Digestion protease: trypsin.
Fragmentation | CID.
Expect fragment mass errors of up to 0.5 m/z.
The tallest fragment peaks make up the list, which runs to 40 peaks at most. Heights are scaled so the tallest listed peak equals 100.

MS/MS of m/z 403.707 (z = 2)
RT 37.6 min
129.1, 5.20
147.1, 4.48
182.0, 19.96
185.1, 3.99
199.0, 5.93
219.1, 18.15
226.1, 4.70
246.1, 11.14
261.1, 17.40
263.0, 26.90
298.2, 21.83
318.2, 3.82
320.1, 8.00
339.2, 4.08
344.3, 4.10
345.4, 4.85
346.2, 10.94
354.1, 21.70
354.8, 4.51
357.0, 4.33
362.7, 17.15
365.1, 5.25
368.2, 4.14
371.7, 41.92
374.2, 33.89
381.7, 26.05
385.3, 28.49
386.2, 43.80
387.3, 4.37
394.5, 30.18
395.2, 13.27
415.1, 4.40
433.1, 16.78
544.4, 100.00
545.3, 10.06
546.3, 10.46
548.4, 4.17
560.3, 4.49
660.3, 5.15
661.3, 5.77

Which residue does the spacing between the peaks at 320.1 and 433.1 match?
Spacing 113.0 -> leucine or isoleucine (L/I), residue mass 113.1.

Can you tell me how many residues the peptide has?
The peptide has 7 residues.

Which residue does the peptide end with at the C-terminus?
Lysine, written K.

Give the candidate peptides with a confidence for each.
- DM[Oxidation]GILNK 99%

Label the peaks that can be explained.
129.1 y1-18; 147.1 y1; 261.1 y2; 263.0 b2; 320.1 b3; 346.2 y6^2+; 374.2 y3; 394.5 precursor-18^2+; 415.1 b4-18; 433.1 b4; 544.4 y5; 545.3 y5 iso1; 546.3 b5; 660.3 b6

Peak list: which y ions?
y1, y2, y3, y5 and y6.

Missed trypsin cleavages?
No.